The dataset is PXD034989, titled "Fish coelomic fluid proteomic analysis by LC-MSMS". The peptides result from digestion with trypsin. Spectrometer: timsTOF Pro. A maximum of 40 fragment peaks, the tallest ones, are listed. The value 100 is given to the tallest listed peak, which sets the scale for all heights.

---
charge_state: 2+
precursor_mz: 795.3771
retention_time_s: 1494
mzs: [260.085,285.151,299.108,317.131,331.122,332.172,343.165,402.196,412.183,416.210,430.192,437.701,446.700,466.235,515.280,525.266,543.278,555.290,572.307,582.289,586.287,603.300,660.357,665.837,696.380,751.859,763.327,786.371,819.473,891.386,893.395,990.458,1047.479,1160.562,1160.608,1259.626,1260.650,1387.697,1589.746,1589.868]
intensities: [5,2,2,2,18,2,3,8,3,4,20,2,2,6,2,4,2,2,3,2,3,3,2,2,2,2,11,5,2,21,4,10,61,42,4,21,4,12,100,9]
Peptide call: SDGAVIGVQC[Carbamidomethyl]HYQR (very high)
Elemental formula: C66H104N22O22S | Theoretical neutral mass: 1588.7416 Da | Mass error: -1.2 ppm | Intensity explained: 87% | Backbone bonds with an ion: 11 of 13 | Neutral mass: 1588.740 Da
Marked peaks: p (1589.746), y8 (1047.479), y9 (1160.562), y10 (1259.626), y6 (891.386), b5 (430.192), b4 (331.122), y12 (1387.697), y5 (763.327), y7 (990.458), a5 (402.196), y3 (466.235), b3 (260.085), p-H2O++ (786.371), b6-H2O (525.266), y4 (603.300), b5-H2O (412.183), y11++ (665.837), b7-H2O (582.289), a6 (515.280), y13++ (751.859), b6 (543.278)